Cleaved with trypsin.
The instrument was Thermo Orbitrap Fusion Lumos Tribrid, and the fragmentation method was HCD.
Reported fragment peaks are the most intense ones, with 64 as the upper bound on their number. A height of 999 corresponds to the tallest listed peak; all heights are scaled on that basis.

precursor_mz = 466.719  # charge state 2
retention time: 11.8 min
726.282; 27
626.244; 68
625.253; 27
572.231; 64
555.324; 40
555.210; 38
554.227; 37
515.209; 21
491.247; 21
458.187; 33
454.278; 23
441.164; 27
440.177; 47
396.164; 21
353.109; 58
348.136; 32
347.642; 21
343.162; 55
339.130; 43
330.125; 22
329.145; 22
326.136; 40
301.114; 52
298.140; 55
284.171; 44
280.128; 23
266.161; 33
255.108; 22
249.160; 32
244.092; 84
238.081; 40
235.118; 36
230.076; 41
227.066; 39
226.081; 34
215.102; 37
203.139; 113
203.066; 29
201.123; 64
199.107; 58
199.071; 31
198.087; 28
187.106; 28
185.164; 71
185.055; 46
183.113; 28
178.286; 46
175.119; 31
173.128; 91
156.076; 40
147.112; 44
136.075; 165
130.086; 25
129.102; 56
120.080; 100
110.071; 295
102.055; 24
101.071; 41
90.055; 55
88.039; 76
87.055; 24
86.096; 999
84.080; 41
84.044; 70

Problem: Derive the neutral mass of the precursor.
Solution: Result 931.423 Da; calc: (m/z − 1.00728) × 2.

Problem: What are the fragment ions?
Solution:
90.055 y1
203.139 y2
244.092 b2
343.162 b3
458.187 b4
572.231 b5
226.081 b2-H2O
227.066 b2-NH3
326.136 b3-NH3
440.177 b4-H2O
441.164 b4-NH3
625.253 b6-H2O
626.244 b6-NH3
101.071 a1
173.128 internal-SL-CO
183.113 internal-SL-H2O
187.106 internal-DV-CO
201.123 internal-SL
215.102 internal-DV
230.076 internal-DN
301.114 internal-DNA
329.145 internal-VDN
84.044 immonium Q-NH3
86.096 immonium L/I
87.055 immonium N
88.039 immonium D

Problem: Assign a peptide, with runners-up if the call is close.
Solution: QDVDNASLA - 0.99

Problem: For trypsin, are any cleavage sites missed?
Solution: None present.

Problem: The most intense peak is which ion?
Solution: Peak m/z 86.096 -> immonium L/I: the immonium ion of leucine or isoleucine.